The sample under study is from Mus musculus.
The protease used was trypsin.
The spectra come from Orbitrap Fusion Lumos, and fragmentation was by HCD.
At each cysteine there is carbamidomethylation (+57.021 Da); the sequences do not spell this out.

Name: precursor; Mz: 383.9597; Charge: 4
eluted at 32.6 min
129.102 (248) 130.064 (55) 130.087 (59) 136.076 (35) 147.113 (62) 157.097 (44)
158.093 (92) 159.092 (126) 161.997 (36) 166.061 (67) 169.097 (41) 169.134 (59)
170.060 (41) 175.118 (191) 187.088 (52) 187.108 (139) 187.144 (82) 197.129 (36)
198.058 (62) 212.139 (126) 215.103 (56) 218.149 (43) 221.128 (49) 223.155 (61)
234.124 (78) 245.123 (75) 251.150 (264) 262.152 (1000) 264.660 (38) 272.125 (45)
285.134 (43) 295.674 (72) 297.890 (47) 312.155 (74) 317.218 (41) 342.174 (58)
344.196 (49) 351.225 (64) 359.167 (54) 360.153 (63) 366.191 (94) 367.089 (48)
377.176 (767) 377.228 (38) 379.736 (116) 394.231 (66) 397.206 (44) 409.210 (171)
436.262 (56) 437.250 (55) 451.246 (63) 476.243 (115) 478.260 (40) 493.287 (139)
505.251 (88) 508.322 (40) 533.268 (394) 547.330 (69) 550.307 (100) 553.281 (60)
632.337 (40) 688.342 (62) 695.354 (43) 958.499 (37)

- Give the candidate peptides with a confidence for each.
  LHK[+114.0429]PPVDVGVDSR - 0.99

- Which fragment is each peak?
  m/z 129.102: int. VG-CO
m/z 157.097: int. VG
m/z 158.093: y1-NH3
m/z 169.134: int. PV-CO
m/z 175.118: y1
m/z 187.108: int. VD-CO
m/z 197.129: int. PV
m/z 215.103: int. VD
m/z 223.155: a2
m/z 245.123: y2-NH3
m/z 251.150: b2
m/z 262.152: y2
m/z 272.125: int. DVG
m/z 295.674: b4++
m/z 312.155: int. PVD
m/z 344.196: b5++
m/z 359.167: y3-H2O
m/z 360.153: y3-NH3
m/z 377.176: y3
m/z 409.210: int. PPVD
m/z 437.250: int. K[+114.0429]PP
m/z 451.246: b7++
m/z 476.243: y4
m/z 493.287: b3
m/z 533.268: y5
m/z 632.337: y6

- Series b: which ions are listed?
  b2, b3, b4, b5 and b7.

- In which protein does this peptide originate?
  Monocarboxylate transporter 4 (Slc16a3, P57787), residues 434 to 446.

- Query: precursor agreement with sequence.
  Error in ppm: -0.6 (calculated m/z 383.9599).

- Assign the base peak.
  m/z 262.152 is y2: the last 2 residues (SR), charge 1+.